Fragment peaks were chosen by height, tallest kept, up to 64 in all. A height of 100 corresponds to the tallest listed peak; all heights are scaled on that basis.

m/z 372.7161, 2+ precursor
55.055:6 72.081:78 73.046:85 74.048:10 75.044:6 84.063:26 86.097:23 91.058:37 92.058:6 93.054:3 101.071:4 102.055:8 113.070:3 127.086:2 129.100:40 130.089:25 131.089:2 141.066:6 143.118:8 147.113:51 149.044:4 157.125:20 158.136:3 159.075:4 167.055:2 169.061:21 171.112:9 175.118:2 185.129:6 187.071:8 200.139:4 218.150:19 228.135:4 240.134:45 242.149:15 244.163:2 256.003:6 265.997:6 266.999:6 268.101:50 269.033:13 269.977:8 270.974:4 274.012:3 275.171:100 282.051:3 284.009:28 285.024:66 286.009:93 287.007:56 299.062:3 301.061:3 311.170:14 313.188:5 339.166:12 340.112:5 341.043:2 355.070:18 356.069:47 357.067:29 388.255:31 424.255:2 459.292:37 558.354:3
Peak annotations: 72.08 (imm(V)), 86.10 (imm(L/I)), 102.06 (a1), 130.09 (y1-NH3), 147.11 (y1), 159.08 (a2), 169.06 (b2-H2O), 187.07 (b2), 200.14 (y2-H2O), 218.15 (y2), 228.14 (int(GVA)), 242.15 (int(AIG)), 275.17 (y3), 313.19 (int(AIGA)), 339.17 (b4-H2O), 388.26 (y4), 459.29 (y5), 558.35 (y6)
Proposed sequence: EGVAIGAK 99%
Calculated mass: 743.4178 Da
Bond coverage: 6 of 7
From protein: Large ribosomal subunit protein uL5 (rplE, Q04MM4)
Position in protein: 82-89
Residues the ladder does not order: E1-G2

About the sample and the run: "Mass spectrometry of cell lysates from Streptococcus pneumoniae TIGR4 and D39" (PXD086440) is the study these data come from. The study's record names Streptococcus pneumoniae TIGR4 and Streptococcus pneumoniae D39. For digestion, trypsin was used. The spectra were recorded on Q Exactive HF.